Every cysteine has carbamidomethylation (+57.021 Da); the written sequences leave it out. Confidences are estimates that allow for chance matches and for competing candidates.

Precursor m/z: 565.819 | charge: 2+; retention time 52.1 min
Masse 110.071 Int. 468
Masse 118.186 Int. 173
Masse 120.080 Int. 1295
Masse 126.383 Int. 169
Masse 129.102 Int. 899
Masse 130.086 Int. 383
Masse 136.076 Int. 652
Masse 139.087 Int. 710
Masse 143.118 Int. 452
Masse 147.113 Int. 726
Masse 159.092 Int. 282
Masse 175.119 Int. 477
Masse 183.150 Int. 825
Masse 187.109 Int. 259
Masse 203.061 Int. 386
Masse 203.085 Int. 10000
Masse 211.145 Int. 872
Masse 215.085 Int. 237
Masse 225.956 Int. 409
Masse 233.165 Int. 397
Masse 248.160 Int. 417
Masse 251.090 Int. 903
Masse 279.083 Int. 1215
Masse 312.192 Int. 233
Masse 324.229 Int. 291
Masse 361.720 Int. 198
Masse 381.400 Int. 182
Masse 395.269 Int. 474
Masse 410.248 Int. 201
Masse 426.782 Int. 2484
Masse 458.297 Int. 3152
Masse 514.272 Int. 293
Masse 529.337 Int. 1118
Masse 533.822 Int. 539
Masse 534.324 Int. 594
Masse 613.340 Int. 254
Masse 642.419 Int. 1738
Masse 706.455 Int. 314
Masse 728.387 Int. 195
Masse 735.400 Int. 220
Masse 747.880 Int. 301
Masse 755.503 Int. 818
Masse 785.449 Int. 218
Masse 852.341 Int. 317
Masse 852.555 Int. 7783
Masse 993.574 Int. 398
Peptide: MM[Oxidation]PLLAPLTK (about even, 50%) or M[Oxidation]MPLLAPLTK (about even, 45%)
The peaks do not settle the modification site.
Protein match: NADH-ubiquinone oxidoreductase chain 4 (ND4, C7S7B5) | Protein positions: 247-256 | Precursor neutral mass: 1129.623 Da
Labelled peaks (first sequence):
ion	m/z
y1-H2O	129.102
y1-NH3	130.086
y1	147.113
internal PL-CO	183.150
internal PL	211.145
b2-CH4SO	215.085
y2	248.160
a2	251.090
b2	279.083
internal PLT	312.192
internal PLL	324.229
internal PLLA	395.269
y8^2	426.782
y4	458.297
y5	529.337
parent-CH4SO^2	533.822
parent-CH4SO^2 13C	534.324
y6	642.419
y7	755.503
y8	852.555

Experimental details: The analysed material came from Scophthalmus maximus. Recorded for this sample: material: liver lipid droplets; time: 48 hours post-injection; treatment: PBS injection (control). The peptides result from digestion with trypsin. Instrument: Q Exactive HF (fragmentation by HCD).